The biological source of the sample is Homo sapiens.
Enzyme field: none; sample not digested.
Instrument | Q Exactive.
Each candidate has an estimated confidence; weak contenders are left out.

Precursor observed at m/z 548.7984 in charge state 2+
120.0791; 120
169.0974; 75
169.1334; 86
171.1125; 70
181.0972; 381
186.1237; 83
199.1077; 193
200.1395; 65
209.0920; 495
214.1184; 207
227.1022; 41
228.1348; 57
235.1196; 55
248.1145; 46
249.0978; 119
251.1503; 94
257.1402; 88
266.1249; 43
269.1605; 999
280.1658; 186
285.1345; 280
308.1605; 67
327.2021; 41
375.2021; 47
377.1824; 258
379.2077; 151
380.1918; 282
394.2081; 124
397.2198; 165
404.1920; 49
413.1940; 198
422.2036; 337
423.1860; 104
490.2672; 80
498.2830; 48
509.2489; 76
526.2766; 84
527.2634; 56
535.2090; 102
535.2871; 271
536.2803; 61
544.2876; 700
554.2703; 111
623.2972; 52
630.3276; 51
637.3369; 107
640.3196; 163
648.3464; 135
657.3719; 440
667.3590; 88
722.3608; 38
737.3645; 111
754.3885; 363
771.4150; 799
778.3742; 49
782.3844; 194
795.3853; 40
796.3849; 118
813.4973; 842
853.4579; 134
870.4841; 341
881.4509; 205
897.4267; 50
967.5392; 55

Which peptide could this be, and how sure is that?
EPVNLFQHL
How sure: 99%
Not ruled out: none in contention

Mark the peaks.
ion	m/z
y2+ +HL	269.1605
y3+ +Q	397.2198
y4+ +F	544.2876
y5+ +L	657.3719
y6+ +N	771.4150
y7+ +V	870.4841
y8+ +P	967.5392
b2+ +EP	227.1022
y2-H2O+	251.1503
y3-H2O+	379.2077
y3-NH3+	380.1918
y4-H2O+	526.2766
y4-NH3+	527.2634
y6-NH3+	754.3885
y7-NH3+	853.4579
b2-H2O+	209.0920
b3-H2O+	308.1605
b4-H2O+	422.2036
b4-NH3+	423.1860
b5-H2O+	535.2871
a2+	199.1077
VN-CO internal	186.1237
NL-CO internal	200.1395
VN internal	214.1184
NL internal	228.1348
QH internal	266.1249
VNL internal	327.2021
NLF internal	375.2021
FQH internal	413.1940
Imm-F	120.0791

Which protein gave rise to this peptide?
Inositol 1,4,5-trisphosphate receptor-interacting protein-like 1 (ITPRIPL1, Q6GPH6), residues 514 to 522.